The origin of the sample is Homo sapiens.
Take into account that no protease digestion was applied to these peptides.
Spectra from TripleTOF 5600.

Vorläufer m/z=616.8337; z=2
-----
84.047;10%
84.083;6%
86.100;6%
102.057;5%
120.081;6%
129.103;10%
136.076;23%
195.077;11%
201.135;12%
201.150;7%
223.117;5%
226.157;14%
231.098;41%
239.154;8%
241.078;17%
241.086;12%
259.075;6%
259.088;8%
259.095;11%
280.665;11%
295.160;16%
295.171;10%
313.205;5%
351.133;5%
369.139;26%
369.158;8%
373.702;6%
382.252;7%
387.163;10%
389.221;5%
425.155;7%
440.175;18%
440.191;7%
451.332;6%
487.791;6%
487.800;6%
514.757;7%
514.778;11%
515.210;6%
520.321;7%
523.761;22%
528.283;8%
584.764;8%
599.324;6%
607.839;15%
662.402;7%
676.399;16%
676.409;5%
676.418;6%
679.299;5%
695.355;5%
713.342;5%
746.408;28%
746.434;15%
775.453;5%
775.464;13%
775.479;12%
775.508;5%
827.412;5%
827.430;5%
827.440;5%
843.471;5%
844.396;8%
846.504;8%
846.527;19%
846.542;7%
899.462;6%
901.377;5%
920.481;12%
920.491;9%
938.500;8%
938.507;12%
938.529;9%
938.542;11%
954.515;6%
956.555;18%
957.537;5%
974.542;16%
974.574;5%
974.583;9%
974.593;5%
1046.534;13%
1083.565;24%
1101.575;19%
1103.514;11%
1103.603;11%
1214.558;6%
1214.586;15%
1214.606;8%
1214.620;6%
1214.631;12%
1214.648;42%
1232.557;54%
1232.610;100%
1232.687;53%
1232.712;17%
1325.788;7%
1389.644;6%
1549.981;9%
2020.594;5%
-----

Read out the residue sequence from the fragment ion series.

The neutral mass calculated from the precursor m/z 616.8337 and charge 2+ is 1231.653 Da.

Starting from water plus a proton (19.018), the y series reads from the C-terminus:
y2 295.160: +276.142 = a gap that fits L/I + Y (order open)
y4 520.321: +225.161 = a gap that fits K + P (order open)
y5 676.418: +156.097 = R
y6 775.479: +99.061 = V
y7 846.527: +71.048 = A
y8 974.574: +128.047 = Q
y9 1103.603: +129.029 = E
End of the y ladder to MH+: 129.06 = E

b series, reading in from the N-terminus, initial value a proton (1.007):
b2 259.095: +258.088 = maybe E + E
b(n) 938.507: +679.412 = unidentified residues
b(n) 1101.575: +163.068 = Y
From the last b ion up to MH+ less water: 113.07 = L/I

From these steps alone: EEQAVR(225.161 Da)YL. L stands for leucine or isoleucine, which have the same mass.

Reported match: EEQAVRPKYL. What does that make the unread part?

PK weighs 225.148, for the gap of 225.161.
Peptide mass: 1231.656 Da (calculated).

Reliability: 0.99
Fragment ions:
a(2)	231.098
b(3)-H2O	369.139
b(9)-H2O	1083.565
immonium Y	136.076
b(9)	1101.575
y(7)	846.527
b(4)-H2O	440.175
b(2)-H2O	241.078
y(2)	295.160
prec-H2O(2+)	607.839
b(8)	938.507
y(6)	775.479
y(9)	1103.603
b(2)	259.095
b(8)-H2O	920.491
y(4)	520.321
y(5)	676.418
y(8)(2+)	487.791
y(8)-NH3	957.537
int. PKY	389.221
y(8)	974.574
b(6)-H2O	695.355